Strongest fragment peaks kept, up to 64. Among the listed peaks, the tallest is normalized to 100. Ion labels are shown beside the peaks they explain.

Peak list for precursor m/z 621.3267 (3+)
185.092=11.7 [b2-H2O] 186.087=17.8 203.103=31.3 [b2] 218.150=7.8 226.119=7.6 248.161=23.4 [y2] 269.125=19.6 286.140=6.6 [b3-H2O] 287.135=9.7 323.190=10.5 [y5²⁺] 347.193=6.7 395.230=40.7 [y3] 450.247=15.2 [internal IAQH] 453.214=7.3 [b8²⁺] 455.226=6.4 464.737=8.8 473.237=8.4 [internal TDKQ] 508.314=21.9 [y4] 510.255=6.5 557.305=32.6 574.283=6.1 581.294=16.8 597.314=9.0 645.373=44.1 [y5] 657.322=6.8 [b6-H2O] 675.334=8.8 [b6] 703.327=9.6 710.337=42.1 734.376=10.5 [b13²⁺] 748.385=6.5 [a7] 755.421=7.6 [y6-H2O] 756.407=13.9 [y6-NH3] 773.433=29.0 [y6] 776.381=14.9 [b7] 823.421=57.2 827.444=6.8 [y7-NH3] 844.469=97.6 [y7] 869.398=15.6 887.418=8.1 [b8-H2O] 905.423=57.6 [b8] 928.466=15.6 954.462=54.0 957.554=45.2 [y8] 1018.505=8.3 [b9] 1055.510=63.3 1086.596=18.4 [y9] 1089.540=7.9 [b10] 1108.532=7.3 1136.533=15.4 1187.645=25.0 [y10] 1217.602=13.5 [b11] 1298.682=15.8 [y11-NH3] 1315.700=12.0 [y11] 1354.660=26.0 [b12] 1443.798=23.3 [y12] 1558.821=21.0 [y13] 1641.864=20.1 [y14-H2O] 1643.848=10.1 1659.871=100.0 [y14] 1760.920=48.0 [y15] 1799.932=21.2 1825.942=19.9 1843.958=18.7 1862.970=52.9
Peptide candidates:
* TTTDKQTEIAQHIFTK: firm, 99%
Mods: none; Monoisotopic mass: 1860.9581 Da; Share of listed intensity explained: 61%; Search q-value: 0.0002; Protein match: Methionine--tRNA ligase, cytoplasmic (MES1, P00958); Organism: Saccharomyces cerevisiae; Neutral mass: 1860.958 Da

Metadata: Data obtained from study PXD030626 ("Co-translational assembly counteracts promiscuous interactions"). Organism(s): Saccharomyces cerevisiae. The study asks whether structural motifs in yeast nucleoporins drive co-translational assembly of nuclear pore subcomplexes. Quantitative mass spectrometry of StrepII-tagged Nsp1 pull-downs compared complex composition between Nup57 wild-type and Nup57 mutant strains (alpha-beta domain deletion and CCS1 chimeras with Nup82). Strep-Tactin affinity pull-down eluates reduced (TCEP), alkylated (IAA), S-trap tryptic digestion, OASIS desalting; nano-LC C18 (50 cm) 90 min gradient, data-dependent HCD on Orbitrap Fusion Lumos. Sample details: material: affinity pull-down eluate. The digest was prepared with trypsin. The mass spectrometer was Orbitrap Fusion Lumos. Peaks come from MaxQuant's processed lists, in which most multiply charged fragments are given as 1+.